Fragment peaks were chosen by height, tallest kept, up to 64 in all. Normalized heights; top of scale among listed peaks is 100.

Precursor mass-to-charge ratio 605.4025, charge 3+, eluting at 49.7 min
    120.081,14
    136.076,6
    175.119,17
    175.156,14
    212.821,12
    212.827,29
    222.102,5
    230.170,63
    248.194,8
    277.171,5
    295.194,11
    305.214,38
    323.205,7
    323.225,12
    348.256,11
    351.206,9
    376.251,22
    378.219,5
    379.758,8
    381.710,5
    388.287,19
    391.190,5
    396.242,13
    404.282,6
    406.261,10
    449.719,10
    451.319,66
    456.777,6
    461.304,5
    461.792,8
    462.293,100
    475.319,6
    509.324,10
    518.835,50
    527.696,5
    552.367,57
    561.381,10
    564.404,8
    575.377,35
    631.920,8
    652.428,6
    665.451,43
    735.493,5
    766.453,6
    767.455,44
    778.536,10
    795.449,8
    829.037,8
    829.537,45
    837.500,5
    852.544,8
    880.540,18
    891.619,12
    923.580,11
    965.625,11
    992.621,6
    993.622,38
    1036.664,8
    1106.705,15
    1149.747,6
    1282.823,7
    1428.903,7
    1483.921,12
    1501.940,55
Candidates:
#1 (tmtpro)-AK(tmtpro)DLIITK(tmtpro) (confidence 99%)
Modified residues: a TMTpro tag on the N-terminus, a TMTpro tag on K2 and a TMTpro tag on K8
Elemental formula: C65[13C]21H151N13[15N]6O21
Theoretical neutral mass: 1813.1859 Da
Precursor mass error: -0.1 ppm
Assignments: 451.319 = y1, 552.367 = y2, 665.451 = y3, 778.536 = y4, 891.619 = y5, 376.251 = b1, 923.580 = b3, 462.293 = b3++, 1036.664 = b4, 518.835 = b4++, 1149.747 = b5, 575.377 = b5++, 631.920 = b6++, 348.256 = a1, 305.214 = whole tag

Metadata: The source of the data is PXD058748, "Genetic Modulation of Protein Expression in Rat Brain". The sample material stems from Rattus norvegicus. Conditions of this sample: material: whole brain. Proteins were subjected to digestion with trypsin. Instrument and fragmentation method: Orbitrap Fusion, HCD.